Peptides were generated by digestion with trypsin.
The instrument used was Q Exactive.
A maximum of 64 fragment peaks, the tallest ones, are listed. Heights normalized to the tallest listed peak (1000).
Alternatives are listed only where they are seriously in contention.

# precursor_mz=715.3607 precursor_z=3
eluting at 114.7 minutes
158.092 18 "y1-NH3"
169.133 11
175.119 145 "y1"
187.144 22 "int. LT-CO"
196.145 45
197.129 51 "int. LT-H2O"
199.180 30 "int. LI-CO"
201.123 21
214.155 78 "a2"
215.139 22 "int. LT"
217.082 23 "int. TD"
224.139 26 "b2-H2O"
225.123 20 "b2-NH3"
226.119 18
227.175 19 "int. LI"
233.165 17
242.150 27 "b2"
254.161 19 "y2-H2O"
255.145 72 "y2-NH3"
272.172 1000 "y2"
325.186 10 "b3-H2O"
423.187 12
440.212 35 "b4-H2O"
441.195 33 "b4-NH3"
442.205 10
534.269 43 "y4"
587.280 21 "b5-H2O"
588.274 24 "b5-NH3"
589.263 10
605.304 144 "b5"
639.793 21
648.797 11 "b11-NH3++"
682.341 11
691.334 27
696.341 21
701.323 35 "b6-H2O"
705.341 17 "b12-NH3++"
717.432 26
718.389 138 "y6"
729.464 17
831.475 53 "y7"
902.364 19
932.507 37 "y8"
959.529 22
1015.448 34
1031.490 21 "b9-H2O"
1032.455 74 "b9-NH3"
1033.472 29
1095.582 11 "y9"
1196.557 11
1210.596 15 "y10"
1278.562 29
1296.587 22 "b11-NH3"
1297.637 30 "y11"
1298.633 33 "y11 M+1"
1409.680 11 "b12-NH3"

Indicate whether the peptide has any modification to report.
No reportable modification.

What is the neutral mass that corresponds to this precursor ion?
2143.060 Da = 3 × (m/z − 1.00728).

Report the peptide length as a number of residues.
Its length is 18 residues.

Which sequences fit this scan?
  QLTDFNKSDYTLIAFDPR	99%

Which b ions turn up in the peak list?
b2 and b5.

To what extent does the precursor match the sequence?
The m/z should be 715.3601 in theory, so the error is +0.8 ppm.

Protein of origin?
BPHL (MEDL_25246, A0A8S3RQD6), residues 106 to 123.